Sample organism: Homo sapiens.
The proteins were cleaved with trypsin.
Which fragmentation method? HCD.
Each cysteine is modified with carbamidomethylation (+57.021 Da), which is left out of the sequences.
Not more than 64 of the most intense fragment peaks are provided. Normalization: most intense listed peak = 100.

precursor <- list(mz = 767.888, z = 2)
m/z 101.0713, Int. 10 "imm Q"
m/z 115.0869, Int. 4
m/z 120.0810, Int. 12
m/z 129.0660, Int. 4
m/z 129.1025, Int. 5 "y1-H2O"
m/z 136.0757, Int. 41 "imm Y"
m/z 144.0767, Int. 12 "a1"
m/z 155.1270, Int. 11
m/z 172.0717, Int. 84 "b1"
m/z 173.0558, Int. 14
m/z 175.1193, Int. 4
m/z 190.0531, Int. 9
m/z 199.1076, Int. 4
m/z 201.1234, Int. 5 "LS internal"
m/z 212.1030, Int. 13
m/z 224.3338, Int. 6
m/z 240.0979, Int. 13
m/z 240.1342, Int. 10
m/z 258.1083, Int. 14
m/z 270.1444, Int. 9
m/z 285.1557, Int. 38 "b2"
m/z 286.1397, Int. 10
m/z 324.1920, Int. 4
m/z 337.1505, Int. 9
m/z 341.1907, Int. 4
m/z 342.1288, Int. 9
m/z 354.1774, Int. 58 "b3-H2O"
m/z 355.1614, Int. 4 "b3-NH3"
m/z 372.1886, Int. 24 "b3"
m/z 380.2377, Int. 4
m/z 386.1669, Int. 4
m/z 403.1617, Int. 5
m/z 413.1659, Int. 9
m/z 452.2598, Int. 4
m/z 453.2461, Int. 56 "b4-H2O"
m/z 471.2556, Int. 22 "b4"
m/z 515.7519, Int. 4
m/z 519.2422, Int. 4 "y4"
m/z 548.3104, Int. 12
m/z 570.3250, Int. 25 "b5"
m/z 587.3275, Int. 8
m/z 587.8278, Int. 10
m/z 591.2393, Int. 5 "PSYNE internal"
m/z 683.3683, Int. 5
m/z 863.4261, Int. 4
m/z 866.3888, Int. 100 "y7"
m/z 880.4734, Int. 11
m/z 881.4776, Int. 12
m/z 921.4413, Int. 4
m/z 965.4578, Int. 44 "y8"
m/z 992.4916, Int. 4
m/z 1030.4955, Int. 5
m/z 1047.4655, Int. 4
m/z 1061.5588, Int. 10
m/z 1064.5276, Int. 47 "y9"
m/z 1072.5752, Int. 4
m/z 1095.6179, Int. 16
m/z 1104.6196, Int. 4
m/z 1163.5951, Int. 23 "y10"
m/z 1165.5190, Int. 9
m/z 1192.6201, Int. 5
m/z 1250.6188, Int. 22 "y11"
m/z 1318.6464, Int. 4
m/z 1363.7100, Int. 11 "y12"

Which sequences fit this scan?
  (carb)-QLSVVVPSYNEEK (99%)

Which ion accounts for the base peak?
The peak at m/z 866.3888 is the ion y7, which here means the last 7 residues (PSYNEEK), charge 1+.

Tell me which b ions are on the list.
b1, b2, b3, b4 and b5.

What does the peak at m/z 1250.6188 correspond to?
m/z 1250.6188 corresponds to y11, i.e. the last 11 residues (SVVVPSYNEEK), charge 1+.

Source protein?
Dolichyl-phosphate beta-glucosyltransferase (ALG5, Q9Y673), residues 66 to 78.